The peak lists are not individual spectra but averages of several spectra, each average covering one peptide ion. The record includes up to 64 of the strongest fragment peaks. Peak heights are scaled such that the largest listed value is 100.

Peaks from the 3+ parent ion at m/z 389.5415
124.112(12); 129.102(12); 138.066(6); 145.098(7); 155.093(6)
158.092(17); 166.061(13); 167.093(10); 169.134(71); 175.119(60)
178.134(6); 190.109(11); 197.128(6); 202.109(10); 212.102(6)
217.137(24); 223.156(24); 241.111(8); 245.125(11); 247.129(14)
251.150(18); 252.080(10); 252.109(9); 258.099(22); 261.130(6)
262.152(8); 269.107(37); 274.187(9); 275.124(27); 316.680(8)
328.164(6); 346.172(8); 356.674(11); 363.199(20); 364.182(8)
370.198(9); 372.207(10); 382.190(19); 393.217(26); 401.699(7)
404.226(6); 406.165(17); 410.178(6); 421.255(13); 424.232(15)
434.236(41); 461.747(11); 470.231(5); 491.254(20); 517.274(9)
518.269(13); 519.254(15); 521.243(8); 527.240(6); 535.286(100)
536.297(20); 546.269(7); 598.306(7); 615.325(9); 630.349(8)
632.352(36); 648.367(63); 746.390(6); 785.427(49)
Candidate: LMHHITATSR
Estimated probability: 99%
Modifications: none; Elemental formula: C49H83N17O14S; Calculated mass: 1165.6026 Da; Intensity explained: 60%; Bonds covered: 8 of 9; Protein's organism: Escherichia coli
Assigned peaks: {"535.286": "y5", "648.367": "y6", "175.119": "y1", "785.427": "y7", "434.236": "y4", "269.107": "int MH", "275.124": "int HH", "393.217": "y7++", "223.156": "int HI-CO", "217.137": "a2", "491.254": "a4", "363.199": "y3", "536.297": "y5 13C", "382.190": "b3", "251.150": "int HI", "158.092": "y1-NH3", "406.165": "int MHH", "519.254": "b4", "247.129": "int HH-CO", "461.747": "y8++", "517.274": "y5-H2O", "241.111": "int MH-CO", "364.182": "b3-H2O", "262.152": "y2", "346.172": "y3-NH3"}

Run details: Origin (species): Escherichia coli. Spectra were acquired by HCD fragmentation.